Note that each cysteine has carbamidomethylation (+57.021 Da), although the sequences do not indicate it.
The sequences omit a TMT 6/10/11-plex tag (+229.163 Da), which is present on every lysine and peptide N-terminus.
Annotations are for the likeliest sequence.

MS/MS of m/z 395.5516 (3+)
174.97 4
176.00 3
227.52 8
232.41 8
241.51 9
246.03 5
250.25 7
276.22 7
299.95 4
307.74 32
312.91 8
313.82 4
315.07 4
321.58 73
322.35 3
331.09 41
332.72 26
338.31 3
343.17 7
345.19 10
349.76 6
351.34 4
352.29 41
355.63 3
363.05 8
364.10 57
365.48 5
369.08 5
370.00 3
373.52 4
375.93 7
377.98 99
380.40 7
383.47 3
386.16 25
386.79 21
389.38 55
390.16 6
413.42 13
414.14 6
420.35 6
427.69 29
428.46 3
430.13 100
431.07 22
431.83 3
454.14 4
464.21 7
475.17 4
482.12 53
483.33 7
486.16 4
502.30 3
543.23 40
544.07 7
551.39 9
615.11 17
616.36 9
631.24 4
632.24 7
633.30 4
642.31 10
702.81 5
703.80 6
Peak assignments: [(174.97, "y1 +R"), (331.09, "y3 +VG"), (430.13, "y4 +V"), (543.23, "y5 +I"), (352.29, "y6++ +C"), (345.19, "b1 +D"), (482.12, "b2 +H"), (241.51, "b2++"), (642.31, "b3 +C"), (321.58, "b3++"), (377.98, "b4++ +I"), (427.69, "b5++ +V"), (454.14, "a2"), (389.38, "precursor-H2O+++"), (431.07, "y4 iso1"), (544.07, "y5 iso1")]
Assignment: DHCIVVGR [0.99]
Modifications: only the fixed ones
Formula: C47[13C]4H86N15[15N]O14S
Theoretical neutral mass: 1183.6335 Da
Protein's organism: Saccharomyces cerevisiae
Measured neutral mass: 1183.633 Da

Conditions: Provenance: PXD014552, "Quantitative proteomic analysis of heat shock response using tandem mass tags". The sample was taken from Saccharomyces cerevisiae. Fragment tolerance: 0.5 m/z.